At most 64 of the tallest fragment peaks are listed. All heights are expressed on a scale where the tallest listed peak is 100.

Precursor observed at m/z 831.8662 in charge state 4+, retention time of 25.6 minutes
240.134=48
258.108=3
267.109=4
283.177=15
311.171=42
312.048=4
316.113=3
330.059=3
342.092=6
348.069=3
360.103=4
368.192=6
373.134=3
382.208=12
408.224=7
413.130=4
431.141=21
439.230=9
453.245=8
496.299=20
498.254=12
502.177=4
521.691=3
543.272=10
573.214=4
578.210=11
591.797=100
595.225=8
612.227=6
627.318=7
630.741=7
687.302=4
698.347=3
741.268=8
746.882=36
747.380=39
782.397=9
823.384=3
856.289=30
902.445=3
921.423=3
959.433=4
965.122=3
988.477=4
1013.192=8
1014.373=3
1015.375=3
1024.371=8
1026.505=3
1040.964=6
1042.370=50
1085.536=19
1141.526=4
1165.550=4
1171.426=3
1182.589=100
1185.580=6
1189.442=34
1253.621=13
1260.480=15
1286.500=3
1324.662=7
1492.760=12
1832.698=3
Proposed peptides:
1. HETDEEDWFAEDDAAAPAAAPPTEFDHIAR [almost certain]
Mods: none
Elemental formula: C145H202N38O53
Precursor mass error: +2.3 ppm
Intensity explained: 85%
Backbone bonds with an ion: 16 of 29
Source protein: Thiamine-monophosphate kinase (thiL, Q9A8J2)
Protein positions: 11-40
Organism: Caulobacter vibrioides
Neutral mass: 3323.436 Da
Termini: one end was not made by the enzyme
Residues whose order the peaks leave open: H1-E2, T3-E5, E11-A15, T23-D26, H27-R30
Labelled peaks:
- 496.299: y4
- 988.477: y8
- 1085.536: y9
- 543.272: y9++
- 1182.589: y10
- 591.797: y10++
- 1253.621: y11
- 627.318: y11++
- 1324.662: y12
- 698.347: y13++
- 1492.760: y14
- 746.882: y14++
- 498.254: y14+++
- 782.397: y15++
- 267.109: b2
- 612.227: b5
- 741.268: b6
- 856.289: b7
- 1042.370: b8
- 521.691: b8++
- 1189.442: b9
- 595.225: b9++
- 1260.480: b10
- 630.741: b10++
- 1832.698: b16
- 1165.550: y10-NH3
- 902.445: y18-NH3++
- 1024.371: b8-H2O
- 1171.426: b9-H2O
- 1014.373: a8
- 240.134: AAP internal
- 258.108: DAA internal
- 311.171: AAAP internal
- 316.113: AED internal
- 342.092: EDD-H2O internal
- 360.103: EDD internal
- 373.134: DDAA internal
- 408.224: PAAAP internal
- 431.141: AEDD internal
- 687.302: PPTEFD internal
- 747.380: y14++ isotope
- 1015.375: a8 isotope

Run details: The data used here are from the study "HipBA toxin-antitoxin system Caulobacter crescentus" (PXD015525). The sample was obtained from Caulobacter vibrioides NA1000. Cells lysed by pressure disruption, TCA/acetone protein precipitation, Lys-C/trypsin digestion, SCX fractionation, Fe-IMAC phosphopeptide enrichment; nano-LC C18 reversed phase, Q Exactive data-dependent MS/MS, positive mode. Protein cleavage by trypsin. Acquired on Q Exactive with HCD.